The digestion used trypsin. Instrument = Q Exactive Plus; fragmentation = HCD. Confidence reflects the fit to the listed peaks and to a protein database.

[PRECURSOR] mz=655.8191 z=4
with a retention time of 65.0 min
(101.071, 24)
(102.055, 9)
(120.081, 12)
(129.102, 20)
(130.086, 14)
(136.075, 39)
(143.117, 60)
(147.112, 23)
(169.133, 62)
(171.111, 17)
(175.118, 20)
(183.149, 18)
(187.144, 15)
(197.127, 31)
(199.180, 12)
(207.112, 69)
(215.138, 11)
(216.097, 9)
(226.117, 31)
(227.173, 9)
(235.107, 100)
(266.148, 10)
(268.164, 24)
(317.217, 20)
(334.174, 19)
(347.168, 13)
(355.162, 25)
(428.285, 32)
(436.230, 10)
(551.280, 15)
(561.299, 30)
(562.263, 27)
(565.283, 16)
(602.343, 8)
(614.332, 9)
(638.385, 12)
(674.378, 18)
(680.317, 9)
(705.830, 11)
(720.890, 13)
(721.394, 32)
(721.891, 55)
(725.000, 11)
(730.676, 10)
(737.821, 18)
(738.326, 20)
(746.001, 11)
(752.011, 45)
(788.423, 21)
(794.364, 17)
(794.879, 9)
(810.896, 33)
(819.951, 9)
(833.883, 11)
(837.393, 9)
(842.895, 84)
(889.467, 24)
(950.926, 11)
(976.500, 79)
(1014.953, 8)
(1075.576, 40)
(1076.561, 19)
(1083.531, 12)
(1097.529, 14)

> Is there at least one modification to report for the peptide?
Yes; oxidation on M16.

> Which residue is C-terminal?
The residue is lysine (K).

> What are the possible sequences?
GLPVPQESQPIDDDHM(+15.99)KDVADGIK [0.99]

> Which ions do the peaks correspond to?
imm(Q) 101.071 | imm(E) 102.055 | y(1)-H2O 129.102 | y(1)-NH3 130.086 | a(2) 143.117 | y(1) 147.112 | b(2) 171.111 | b(3) 268.164 | y(3) 317.217 | int PQE 355.162 | int PVPQE 551.280 | y(15) 3+ 562.263 | y(10) 2+ 565.283 | y(6) 602.343 | y(12) 2+ 680.317 | y(13) 2+ 737.821 | y(13) 2+ isotope 738.326 | y(20) 3+ 752.011 | y(14) 2+ 794.364 | y(15)-CH4SO 2+ 810.896 | y(15)-H2O 2+ 833.883 | y(15) 2+ 842.895 | y(18) 2+ 1014.953

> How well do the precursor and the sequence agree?
Against the calculated m/z of 655.8194, the error is -0.5 ppm.